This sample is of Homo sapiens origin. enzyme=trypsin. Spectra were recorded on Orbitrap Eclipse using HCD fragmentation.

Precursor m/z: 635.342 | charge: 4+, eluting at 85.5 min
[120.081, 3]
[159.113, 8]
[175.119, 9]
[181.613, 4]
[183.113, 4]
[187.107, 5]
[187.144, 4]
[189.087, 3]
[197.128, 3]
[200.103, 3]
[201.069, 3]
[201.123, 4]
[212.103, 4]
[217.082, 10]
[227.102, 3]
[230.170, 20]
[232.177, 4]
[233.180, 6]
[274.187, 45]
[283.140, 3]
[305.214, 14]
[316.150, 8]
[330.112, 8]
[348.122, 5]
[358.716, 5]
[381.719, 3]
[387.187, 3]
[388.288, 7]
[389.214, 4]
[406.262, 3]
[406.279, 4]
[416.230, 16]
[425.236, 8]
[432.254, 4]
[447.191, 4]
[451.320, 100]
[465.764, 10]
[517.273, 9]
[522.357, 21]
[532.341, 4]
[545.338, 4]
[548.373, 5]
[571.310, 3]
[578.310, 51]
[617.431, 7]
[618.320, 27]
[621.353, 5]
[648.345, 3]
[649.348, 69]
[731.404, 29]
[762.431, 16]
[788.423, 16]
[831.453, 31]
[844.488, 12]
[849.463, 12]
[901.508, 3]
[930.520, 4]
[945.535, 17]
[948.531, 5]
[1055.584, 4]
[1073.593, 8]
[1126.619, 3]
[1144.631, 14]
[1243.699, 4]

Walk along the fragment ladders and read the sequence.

The precursor m/z of 635.342 at charge 4+ translates to a neutral mass of 2537.339 Da.

y ions read from the C-terminal end; the starting point is water plus a proton (19.018):
y1 175.119: +156.101 = R
y2 274.187: +99.068 = V
y3 389.214: +115.027 = D
y4 517.273: +128.059 = Q
y5 618.320: +101.047 = T
y6 731.404: +113.084 = L/I
y7 844.488: +113.084 = L/I
y8 945.535: +101.047 = T
y9 1073.593: +128.058 = Q
y10 1144.631: +71.038 = A
y11 1243.699: +99.068 = V
Last y ion to MH+: 1294.65 = an unread stretch

The b series goes from the N-terminus, and its starting value is a proton (1.007):
b1 406.262: +405.255 = T with the terminal +304.21
b3 578.310: +172.048 = a gap consistent with D + G
b4 649.348: +71.038 = A
b5 762.431: +113.083 = L/I
b6 849.463: +87.032 = S
b7 948.531: +99.068 = V

From b 948.531, y 1243.699 and the neutral mass: 347.12 = an unread stretch

What the steps support is (+304.21)-T<gap 172.048>ALSV<gap 347.12>VAQTLLTQDVR; they leave the rest open. L = Leu or Ile.

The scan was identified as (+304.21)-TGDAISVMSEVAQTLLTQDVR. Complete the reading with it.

GD weighs 172.048, for the gap of 172.048.
MSE weighs 347.115, for the gap of 347.12.
Whole peptide: calculated 2537.333 Da, measured 2537.339.

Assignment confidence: 99%
What each peak is: 649.348 is b4, 578.310 is b3, 274.187 is y2, 831.453 is b6-H2O, 731.404 is y6, 618.320 is y5, 945.535 is y8, 762.431 is b5, 1144.631 is y10, 305.214 is tag ion, 849.463 is b6, 844.488 is y7, 217.082 is int. SE, 517.273 is y4, 175.119 is y1, 1073.593 is y9, 316.150 is int. SEV, 330.112 is int. MSE-H2O, 159.113 is int. SV-CO, 348.122 is int. MSE, 621.353 is a4, 187.107 is int. SV, 948.531 is b7, 201.123 is int. IS, 389.214 is y3, 1243.699 is y11, 1055.584 is y9-H2O, 930.520 is b7-H2O, 183.113 is int. IS-H2O, 447.191 is int. VMSE, 1126.619 is y10-H2O, 406.262 is b1, 189.087 is int. SE-CO, 200.103 is int. AQ, 387.187 is int. DAIS